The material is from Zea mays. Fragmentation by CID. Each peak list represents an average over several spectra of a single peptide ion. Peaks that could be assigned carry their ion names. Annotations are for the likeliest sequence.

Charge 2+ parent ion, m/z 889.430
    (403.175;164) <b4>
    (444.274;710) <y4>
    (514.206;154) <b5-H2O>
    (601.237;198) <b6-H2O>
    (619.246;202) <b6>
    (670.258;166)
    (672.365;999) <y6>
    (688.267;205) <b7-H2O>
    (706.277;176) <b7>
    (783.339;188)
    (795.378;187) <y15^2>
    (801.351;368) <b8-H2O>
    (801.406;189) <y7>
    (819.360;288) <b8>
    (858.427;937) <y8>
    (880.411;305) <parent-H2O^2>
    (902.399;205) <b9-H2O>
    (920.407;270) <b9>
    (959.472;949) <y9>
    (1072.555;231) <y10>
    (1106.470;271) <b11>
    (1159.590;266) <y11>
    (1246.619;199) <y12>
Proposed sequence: STVDESSLTGEPMPVTK, 0.99
Modifications: none
Chemical formula: C74H124N18O30S
Calculated monoisotopic mass: 1776.8451 Da
Matched intensity: 95%
Order not shown by the fragments: S1-T2, V3-D4, P12-M13, P14-K17